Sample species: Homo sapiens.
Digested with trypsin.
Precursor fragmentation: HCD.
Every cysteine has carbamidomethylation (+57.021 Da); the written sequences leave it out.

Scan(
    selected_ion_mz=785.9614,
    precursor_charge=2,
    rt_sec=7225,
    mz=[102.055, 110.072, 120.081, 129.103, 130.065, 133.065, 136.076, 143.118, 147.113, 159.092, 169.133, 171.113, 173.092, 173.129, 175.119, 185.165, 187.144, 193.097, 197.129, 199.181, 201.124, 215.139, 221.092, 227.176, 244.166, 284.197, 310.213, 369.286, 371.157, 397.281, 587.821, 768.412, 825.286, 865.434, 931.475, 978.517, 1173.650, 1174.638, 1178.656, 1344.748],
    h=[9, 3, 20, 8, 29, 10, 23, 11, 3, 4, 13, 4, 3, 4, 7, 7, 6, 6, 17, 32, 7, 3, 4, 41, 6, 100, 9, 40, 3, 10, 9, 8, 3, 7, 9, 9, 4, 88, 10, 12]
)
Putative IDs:
1. ILGIPVIVTEQ(deam)YPK | 0.99
Molecular formula: C75H123N15O21
Calculated monoisotopic mass: 1569.9018 Da
Intensity explained: 77%
Precursor neutral mass: 1569.908 Da
Stretches of unproven order: P5-V6, V8-Y12
Ions assigned: 102.055 [imm(E)], 129.103 [y1-H2O+], 136.076 [imm(Y)], 143.118 [internal-LG-CO], 147.113 [y1+], 169.133 [internal-PV-CO], 171.113 [internal-LG], 173.129 [internal-VT-CO], 197.129 [internal-PV], 199.181 [a2+], 201.124 [internal-VT], 227.176 [b2+], 244.166 [y2+], 284.197 [b3+], 310.213 [internal-IPV], 369.286 [a4+], 397.281 [b4+], 587.821 [y10++], 865.434 [y7+], 978.517 [y8+], 1174.638 [y10+], 1344.748 [y12+]